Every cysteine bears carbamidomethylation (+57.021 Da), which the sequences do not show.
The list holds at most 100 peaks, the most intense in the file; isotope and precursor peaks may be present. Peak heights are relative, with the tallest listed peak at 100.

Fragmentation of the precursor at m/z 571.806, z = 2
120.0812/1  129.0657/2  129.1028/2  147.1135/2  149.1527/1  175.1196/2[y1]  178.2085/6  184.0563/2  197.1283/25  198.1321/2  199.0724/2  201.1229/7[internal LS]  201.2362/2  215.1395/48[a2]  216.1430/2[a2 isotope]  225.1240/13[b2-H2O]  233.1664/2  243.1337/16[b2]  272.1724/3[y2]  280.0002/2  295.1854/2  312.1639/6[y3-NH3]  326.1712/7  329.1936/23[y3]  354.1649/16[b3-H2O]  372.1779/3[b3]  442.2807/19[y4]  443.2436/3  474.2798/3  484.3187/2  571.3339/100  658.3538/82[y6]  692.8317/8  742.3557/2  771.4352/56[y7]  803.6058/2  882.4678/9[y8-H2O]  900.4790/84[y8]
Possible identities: {"EIELSEIGPR": "99%"}
Molecular formula: C49H83N13O18
Calculated mass: 1141.5979 Da
Intensity explained: 68%
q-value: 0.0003
Protein's organism: Trichoplusia ni
Measured neutral mass: 1141.597 Da
Order not shown by the fragments: E1-I2, S5-E6

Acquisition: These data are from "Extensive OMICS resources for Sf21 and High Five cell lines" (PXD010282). Organisms in this study: Spodoptera frugiperda and Trichoplusia ni. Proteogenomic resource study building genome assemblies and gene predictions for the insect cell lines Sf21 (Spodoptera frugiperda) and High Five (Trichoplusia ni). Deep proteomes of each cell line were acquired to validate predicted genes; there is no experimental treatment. Sample conditions: strain: High Five; material: cells; extract: tryptic peptides, high pH reversed-phase prefractionated; method: MaxQuant Andromeda peak list, HCD FTMS. The proteins were cleaved with trypsin. The peak lists were processed by MaxQuant, which moves fragments of known charge to their 1+ m/z.